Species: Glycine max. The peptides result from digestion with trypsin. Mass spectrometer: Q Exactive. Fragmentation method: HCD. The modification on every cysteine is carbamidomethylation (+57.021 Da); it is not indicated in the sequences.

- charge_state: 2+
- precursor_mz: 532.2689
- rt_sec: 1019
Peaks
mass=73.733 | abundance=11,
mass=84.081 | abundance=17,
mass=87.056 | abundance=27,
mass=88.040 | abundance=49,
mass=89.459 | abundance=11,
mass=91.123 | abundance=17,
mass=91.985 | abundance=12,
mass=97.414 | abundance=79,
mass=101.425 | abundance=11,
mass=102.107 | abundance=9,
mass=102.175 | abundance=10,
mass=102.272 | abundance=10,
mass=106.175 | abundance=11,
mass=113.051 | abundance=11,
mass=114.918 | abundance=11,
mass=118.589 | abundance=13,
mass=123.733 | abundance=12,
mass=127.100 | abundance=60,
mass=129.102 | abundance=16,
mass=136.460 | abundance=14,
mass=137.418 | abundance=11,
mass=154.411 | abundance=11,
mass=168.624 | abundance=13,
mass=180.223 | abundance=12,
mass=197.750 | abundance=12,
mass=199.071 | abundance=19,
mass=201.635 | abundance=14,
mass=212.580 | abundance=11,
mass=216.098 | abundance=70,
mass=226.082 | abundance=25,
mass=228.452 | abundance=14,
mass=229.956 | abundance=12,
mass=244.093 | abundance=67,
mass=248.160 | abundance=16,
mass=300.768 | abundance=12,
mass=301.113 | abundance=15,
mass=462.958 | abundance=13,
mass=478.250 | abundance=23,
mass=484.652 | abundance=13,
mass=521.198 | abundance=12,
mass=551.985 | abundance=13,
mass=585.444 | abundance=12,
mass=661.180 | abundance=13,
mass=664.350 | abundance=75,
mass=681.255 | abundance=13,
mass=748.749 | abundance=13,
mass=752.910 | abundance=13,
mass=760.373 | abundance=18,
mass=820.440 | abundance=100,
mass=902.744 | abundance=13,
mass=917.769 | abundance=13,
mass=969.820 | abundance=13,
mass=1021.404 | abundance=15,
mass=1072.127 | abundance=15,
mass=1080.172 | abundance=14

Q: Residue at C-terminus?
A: Lysine (K).

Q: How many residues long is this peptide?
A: Peptide length = 10 residues.

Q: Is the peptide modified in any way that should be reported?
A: Nope.

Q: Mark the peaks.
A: 248.160 y2, 478.250 y4, 664.350 y6, 820.440 y8, 244.093 b2, 301.113 b3, 129.102 y1-H2O, 226.082 b2-H2O, 87.056 a1, 216.098 a2, 84.081 imm(K-NH3)

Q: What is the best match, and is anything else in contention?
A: NEGVSVTETK
Reliability: fairly confident, 95%

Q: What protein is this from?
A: SMP domain-containing protein (LOC100809281, I1L849), residues 85 to 94.

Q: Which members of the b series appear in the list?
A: b2 and b3.

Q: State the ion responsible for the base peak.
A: m/z 820.440 corresponds to y8, i.e. the last 8 residues (GVSVTETK), charge 1+.